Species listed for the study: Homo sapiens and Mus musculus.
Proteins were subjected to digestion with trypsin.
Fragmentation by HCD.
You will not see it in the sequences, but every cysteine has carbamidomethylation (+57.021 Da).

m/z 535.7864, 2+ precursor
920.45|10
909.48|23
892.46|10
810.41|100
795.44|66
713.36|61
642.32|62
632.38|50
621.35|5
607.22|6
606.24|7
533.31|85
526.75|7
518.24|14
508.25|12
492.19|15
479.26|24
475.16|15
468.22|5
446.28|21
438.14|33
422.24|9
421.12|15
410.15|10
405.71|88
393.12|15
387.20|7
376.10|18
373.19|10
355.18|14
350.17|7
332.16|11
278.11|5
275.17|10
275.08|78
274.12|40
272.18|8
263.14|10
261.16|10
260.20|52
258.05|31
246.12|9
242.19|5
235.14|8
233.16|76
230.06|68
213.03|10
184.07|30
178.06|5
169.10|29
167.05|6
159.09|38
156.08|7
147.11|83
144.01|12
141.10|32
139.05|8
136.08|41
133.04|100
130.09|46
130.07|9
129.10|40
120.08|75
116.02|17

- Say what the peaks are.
  m/z 147.11: y1
m/z 275.17: y3
m/z 422.24: y4
m/z 479.26: y5
m/z 642.32: y6
m/z 713.36: y7
m/z 810.41: y8
m/z 405.71: y8++
m/z 261.16: b2
m/z 129.10: y1-H2O
m/z 130.09: y1-NH3
m/z 233.16: a2
m/z 332.16: int. PAY
m/z 120.08: immonium F
m/z 136.08: immonium Y

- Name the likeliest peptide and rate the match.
  LFPAYGFGAK
Match probability: 99%

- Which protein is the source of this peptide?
  Copine-9 (CPNE9, Q8IYJ1, Homo sapiens), residues 349 to 358 (other genes whose proteins hold it: 1).